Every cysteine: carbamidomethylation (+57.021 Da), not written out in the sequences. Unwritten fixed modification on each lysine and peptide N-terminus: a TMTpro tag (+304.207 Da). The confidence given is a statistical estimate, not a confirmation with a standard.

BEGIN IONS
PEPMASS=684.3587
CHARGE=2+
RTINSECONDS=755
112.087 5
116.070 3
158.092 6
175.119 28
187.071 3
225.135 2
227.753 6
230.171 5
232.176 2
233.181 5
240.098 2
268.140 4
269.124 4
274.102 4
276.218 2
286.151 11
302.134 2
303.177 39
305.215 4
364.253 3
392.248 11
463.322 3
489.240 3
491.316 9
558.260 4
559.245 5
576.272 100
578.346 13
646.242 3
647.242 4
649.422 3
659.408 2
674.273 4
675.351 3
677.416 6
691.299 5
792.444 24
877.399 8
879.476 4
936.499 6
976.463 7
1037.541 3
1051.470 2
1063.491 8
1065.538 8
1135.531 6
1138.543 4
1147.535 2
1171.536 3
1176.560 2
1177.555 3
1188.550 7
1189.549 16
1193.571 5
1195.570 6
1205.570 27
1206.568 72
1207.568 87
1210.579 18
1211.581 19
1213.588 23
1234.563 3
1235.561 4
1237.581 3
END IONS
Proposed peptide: SVSVDSGEQR [very strong, 99%]
Elemental formula: C49[13C]7H95N15[15N]2O22; Precursor error: +1.1 ppm; Share of listed intensity explained: 49%; Bond coverage: 9 of 9; Protein: B-cell CLL/lymphoma 9-like protein (BCL9L, Q86UU0); Residues: 116-125; Order not shown by the fragments: none
Annotation: 175.119 y1 | 303.177 y2 | 489.240 y4 | 576.272 y5 | 691.299 y6 | 877.399 y8 | 976.463 y9 | 392.248 b1 | 491.316 b2 | 578.346 b3 | 677.416 b4 | 792.444 b5 | 879.476 b6 | 936.499 b7 | 1065.538 b8 | 158.092 y1-17 | 286.151 y2-17 | 558.260 y5-18 | 559.245 y5-17 | 674.273 y6-17 | 659.408 b4-18 | 1176.560 b9-17 | 364.253 a1 | 463.322 a2 | 649.422 a4 | 1037.541 a8 | 675.351 precursor-18^2 | 187.071 int(GE) | 274.102 int(SGE) | 302.134 int(SVD) | 112.087 immonium R-17 | 305.215 cleaved tag | 1177.555 b9-17 iso1

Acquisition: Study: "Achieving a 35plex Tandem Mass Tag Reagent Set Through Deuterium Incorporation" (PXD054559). The analysed material came from Homo sapiens. Sample details: material: cells. Protease: trypsin. Fragmented by HCD.